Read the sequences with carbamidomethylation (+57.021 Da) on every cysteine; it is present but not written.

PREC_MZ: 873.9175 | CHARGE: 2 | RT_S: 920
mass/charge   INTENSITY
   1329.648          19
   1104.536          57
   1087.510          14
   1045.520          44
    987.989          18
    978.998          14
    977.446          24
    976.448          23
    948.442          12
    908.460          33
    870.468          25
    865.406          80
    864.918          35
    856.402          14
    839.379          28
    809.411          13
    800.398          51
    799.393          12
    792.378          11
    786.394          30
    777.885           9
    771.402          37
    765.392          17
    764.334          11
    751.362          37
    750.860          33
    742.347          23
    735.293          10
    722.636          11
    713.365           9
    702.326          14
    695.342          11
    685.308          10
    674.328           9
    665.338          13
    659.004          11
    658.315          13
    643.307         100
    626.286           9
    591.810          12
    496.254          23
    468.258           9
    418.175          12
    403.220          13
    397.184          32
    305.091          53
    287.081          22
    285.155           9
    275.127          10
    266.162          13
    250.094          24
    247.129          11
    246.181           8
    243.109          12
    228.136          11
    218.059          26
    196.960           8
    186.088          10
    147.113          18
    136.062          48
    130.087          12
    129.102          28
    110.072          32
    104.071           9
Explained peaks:
110.072: imm(H)
186.088: internal GQ
218.059: b2
228.136: internal NI
243.109: internal GGQ
247.129: y2
266.162: internal HK
275.127: internal HH
285.155: internal LGN
287.081: b3-H2O
305.091: b3
397.184: internal PGGGQ
403.220: internal HHK
418.175: b4
496.254: internal PGGGQV
626.286: y7-NH3
643.307: y7
658.315: b13^2+
665.338: y13^2+
674.328: a7
702.326: b7
713.365: y14-NH3^2+
742.347: b15-NH3^2+
750.860: b15^2+
751.362: b15^2+ iso1
765.392: y15^2+
771.402: y8
800.398: b16^2+
839.379: b8
864.918: prec-H2O^2+
865.406: prec-NH3^2+
908.460: y9
948.442: a9
976.448: b9
977.446: b9 iso1
1045.520: y10
1087.510: b10-NH3
1104.536: b10
ID: CGSLGNIHHKPGGGQVE [99%]
Elemental formula: C72H115N25O24S
Calculated mass: 1745.8268 Da
Bonds covered: 10 of 16
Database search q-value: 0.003
Species: Homo sapiens
Observed mass: 1745.820 Da
Termini: one end was not made by the enzyme
Order not shown by the fragments: C1-G2, G5-I7, P11-G13, G14-Q15

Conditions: Source organism: Homo sapiens. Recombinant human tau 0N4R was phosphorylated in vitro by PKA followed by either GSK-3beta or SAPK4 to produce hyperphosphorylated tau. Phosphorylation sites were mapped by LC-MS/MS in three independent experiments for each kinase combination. Digested with trypsin. Recorded on Q Exactive.